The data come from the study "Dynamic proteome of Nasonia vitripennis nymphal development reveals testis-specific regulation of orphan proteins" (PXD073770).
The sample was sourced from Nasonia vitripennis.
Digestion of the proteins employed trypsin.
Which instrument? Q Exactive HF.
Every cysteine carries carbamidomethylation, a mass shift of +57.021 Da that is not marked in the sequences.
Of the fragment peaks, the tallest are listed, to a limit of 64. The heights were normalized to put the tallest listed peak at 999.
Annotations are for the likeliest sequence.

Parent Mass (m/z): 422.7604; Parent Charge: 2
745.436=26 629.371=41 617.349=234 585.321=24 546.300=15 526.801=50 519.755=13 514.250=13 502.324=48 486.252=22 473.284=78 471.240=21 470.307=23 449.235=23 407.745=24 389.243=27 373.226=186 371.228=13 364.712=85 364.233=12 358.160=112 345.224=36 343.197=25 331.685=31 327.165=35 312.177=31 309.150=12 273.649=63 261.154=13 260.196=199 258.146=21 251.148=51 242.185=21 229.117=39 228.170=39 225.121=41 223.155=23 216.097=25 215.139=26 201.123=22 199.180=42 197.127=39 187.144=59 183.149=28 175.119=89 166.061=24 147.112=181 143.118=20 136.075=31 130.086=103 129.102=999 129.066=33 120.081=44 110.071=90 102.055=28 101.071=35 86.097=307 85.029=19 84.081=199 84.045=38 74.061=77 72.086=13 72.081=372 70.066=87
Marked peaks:
  72.081 immonium V
  84.045 immonium E-H2O
  84.081 immonium K-NH3
  86.097 immonium L/I
  102.055 immonium E
  129.102 y1-H2O
  130.086 y1-NH3
  147.112 y1
  228.170 b2
  242.185 y2-H2O
  260.196 y2
  343.197 b3
  358.160 int DLE
  364.712 y6-NH3^2+
  371.228 y3-H2O
  373.226 y6^2+
  389.243 y3
  471.240 int DLEI
  486.252 int KDLE
  502.324 y4
  585.321 b5
  617.349 y5
Top hit: VKDLEIK (0.99)
Formula: C38H69N9O12 | Monoisotopic mass: 843.5066 Da | Share of listed intensity explained: 68% | Protein: Elongation factor 1-delta (100117276, A0A7M7LIX1) | Species: Nasonia vitripennis | Observed mass: 843.506 Da